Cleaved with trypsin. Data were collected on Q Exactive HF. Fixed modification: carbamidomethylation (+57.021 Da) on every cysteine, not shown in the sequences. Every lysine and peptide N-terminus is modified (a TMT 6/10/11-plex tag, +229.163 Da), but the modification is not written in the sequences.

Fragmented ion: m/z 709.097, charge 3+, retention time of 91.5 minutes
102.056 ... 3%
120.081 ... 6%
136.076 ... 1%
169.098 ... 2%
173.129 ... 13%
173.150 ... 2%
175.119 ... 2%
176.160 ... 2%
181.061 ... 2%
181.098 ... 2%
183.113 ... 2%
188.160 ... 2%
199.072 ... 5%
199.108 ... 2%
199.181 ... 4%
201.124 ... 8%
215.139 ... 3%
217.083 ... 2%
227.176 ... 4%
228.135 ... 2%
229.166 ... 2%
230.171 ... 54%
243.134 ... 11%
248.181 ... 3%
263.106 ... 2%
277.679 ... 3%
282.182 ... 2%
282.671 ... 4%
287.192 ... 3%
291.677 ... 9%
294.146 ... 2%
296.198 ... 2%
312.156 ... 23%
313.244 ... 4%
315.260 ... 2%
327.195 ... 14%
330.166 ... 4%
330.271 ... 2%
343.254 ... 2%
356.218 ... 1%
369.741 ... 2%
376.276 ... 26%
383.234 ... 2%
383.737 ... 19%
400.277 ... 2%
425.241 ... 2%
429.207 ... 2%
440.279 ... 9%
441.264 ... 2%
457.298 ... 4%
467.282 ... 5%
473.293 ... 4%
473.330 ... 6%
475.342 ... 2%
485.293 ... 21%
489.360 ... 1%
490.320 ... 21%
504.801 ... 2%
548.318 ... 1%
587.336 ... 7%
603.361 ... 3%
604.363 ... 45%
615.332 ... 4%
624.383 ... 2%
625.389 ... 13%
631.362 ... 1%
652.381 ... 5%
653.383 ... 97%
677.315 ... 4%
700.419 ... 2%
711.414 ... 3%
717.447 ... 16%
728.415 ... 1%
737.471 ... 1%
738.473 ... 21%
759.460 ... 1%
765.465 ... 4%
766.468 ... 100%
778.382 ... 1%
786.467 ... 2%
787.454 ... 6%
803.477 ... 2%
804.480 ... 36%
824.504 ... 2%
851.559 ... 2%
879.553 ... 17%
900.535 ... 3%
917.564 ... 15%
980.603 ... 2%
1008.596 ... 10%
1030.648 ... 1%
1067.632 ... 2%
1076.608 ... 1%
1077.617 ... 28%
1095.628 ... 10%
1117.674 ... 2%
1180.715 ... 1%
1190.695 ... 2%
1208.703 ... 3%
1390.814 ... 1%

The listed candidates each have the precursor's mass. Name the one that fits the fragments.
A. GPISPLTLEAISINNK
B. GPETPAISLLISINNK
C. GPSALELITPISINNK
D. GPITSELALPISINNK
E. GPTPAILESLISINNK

Candidate E. Counting the matched b and y ions gives 8 for A, 10 for B, 8 for C, 8 for D and 16 for E.

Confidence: very strong, 99%
Fragment matches: imm E = 102.06, internal PA = 169.10, internal SL-CO = 173.13, internal PT-H2O = 181.10, internal SL-H2O = 183.11, internal ES-H2O = 199.07, internal PT = 199.11, internal IL-CO = 199.18, internal SL = 201.12, internal LE-CO = 215.14, internal ES = 217.08, internal IL = 227.18, internal IN = 228.14, cleaved tag = 230.17, internal LE = 243.13, internal PAI = 282.18, b1 = 287.19, internal LES-H2O = 312.16, internal LES = 330.17, internal ILE = 356.22, y1 = 376.28, internal SINN = 429.21, a3 = 457.30, b3-H2O = 467.28, y2-NH3 = 473.29, b3 = 485.29, y2 = 490.32, y3-NH3 = 587.34, y3 = 604.36, a5 = 625.39, b5 = 653.38, y4-NH3 = 700.42, y4 = 717.45, a6 = 738.47, b6 = 766.47, y5-H2O = 786.47, y5-NH3 = 787.45, y5 = 804.48, a7 = 851.56, b7 = 879.55, y6-NH3 = 900.54, y6 = 917.56, a8 = 980.60, b8 = 1008.60, y7 = 1030.65, a9 = 1067.63, b9-H2O = 1077.62, b9 = 1095.63, y8 = 1117.67, a10 = 1180.72, b10-H2O = 1190.70, b10 = 1208.70, b12-H2O = 1390.81